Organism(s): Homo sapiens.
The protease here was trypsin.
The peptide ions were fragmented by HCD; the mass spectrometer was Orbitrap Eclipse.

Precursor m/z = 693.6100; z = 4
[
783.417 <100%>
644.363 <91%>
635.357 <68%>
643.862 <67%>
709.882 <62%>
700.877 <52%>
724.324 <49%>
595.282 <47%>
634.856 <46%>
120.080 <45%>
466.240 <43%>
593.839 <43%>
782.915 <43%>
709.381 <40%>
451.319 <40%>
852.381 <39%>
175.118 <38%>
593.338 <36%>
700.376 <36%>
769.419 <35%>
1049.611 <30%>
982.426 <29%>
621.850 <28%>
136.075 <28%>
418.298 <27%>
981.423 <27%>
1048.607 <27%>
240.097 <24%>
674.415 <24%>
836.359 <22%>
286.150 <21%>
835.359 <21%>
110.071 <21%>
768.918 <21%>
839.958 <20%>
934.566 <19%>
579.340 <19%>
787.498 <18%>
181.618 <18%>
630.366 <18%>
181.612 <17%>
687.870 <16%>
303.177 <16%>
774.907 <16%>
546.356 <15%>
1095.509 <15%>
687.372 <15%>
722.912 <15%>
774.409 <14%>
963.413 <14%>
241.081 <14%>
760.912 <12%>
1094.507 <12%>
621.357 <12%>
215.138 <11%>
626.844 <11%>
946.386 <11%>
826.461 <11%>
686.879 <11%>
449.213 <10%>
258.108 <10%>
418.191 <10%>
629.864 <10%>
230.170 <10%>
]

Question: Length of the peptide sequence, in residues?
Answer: Peptide length = 19 residues.

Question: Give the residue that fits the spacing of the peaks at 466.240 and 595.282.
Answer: The spacing of 129.042 matches glutamate (E), whose residue mass is 129.043.

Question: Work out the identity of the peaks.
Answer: 175.118: y1 +R; 303.177: y2 +Q; 466.240: y3 +Y; 595.282: y4 +E; 724.324: y5 +E; 852.381: y6 +Q; 981.423: y7 +E; 1094.507: y8 +L; 418.298: b1 +[TMTpro]-L; 546.356: b2 +Q; 674.415: b3 +Q; 787.498: b4 +L; 934.566: b5 +F; 1048.607: b6 +N; 593.338: b7(2+) +H; 643.862: b8(2+) +T; 709.381: b9(2+) +M; 782.915: b10(2+) +F; 286.150: y2-NH3; 449.213: y3-NH3; 835.359: y6-NH3; 963.413: y7-H2O; 634.856: b8-H2O(2+); 700.376: b9-H2O(2+); 774.409: b10-NH3(2+); 240.097: int. EQ-H2O; 258.108: int. EQ; 110.071: immonium H; 120.080: immonium F; 136.075: immonium Y; 593.839: b7(2+) M+1; 635.357: b8-H2O(2+) M+1; 644.363: b8(2+) M+1; 700.877: b9-H2O(2+) M+1; 709.882: b9(2+) M+1; 774.907: b10-NH3(2+) M+1; 836.359: y6-NH3 M+1; 982.426: y7 M+1; 1049.611: b6 M+1; 1095.509: y8 M+1

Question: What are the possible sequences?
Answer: [TMTpro]-LQQLFNHTMFILEQEEYQR (0.99)

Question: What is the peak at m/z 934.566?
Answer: Assignment for m/z 934.566: b5, i.e. the first 5 residues (LQQLF), charge 1+.

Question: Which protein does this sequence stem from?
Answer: Myosin-10 (MYH10, P35580), residues 483 to 501; number of other genes with the same peptide: 2.

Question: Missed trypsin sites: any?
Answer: No missed cleavages.